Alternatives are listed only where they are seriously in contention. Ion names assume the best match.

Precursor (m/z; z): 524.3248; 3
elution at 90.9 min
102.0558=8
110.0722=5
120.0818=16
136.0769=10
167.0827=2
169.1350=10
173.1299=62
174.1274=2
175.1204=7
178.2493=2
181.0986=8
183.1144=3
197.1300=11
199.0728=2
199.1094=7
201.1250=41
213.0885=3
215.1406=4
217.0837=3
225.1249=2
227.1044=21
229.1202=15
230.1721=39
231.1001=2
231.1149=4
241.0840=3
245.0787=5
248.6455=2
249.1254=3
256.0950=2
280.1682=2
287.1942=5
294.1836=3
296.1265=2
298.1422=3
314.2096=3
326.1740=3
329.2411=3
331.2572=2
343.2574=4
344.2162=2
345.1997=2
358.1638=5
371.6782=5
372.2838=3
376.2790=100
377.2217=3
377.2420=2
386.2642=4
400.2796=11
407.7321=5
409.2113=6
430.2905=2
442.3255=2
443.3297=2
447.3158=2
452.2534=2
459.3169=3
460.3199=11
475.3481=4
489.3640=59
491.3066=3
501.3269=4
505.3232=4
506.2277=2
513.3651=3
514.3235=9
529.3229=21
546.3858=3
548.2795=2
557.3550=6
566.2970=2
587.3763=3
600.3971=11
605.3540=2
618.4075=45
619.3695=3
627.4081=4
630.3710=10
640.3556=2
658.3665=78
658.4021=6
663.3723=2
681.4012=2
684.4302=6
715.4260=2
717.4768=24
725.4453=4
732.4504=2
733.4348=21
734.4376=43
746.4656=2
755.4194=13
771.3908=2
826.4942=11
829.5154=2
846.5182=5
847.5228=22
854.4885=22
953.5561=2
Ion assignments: 102.0558 [Imm-E]; 169.1350 [PV-28 internal]; 197.1300 [PV internal]; 199.1094 [EP-28 internal]; 201.1250 [VE-28 internal]; 227.1044 [EP internal]; 229.1202 [VE internal]; 230.1721 [cleaved tag]; 287.1942 [b1]; 326.1740 [EPV internal]; 372.2838 [a2]; 376.2790 [y1]; 400.2796 [b2]; 489.3640 [y2]; 501.3269 [a3]; 529.3229 [b3]; 600.3971 [y3-18]; 618.4075 [y3]; 630.3710 [a4]; 640.3556 [b4-18]; 658.3665 [b4]; 717.4768 [y4]; 755.4194 [b5]; 826.4942 [a6]; 854.4885 [b6]; 953.5561 [b7]
Suggested sequence: (tmt)-GLEEPVVEIK(tmt) - 0.99
Explained intensity: 59%
Bond coverage: 9 of 9
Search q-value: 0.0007
From protein: Signal transduction histidine kinase regulating citrate/malate metabolism (Dhaf_4335, B8FUS0)
Organism: Desulfitobacterium hafniense
Residues whose order the peaks leave open: none
Another precursor seems to contribute: (tmt)-IVDPAIGEAVK(tmt), 3+, precursor 524.00. Ions: 442.3255 [b2]; 475.3481 [y2]; 546.3858 [y3]; 557.3550 [b3]; 725.4453 [b5]; 732.4504 [y5]

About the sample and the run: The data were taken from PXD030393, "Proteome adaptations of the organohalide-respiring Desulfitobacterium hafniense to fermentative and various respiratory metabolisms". Sampled organism(s): Desulfitobacterium hafniense DCB-2. Sample conditions: strain: DCB-2; material: cells; extract: OFF-Gel peptide fraction; fraction: 01. The enzyme used for digestion was trypsin. Instrument: Orbitrap Fusion Lumos (fragmentation by HCD).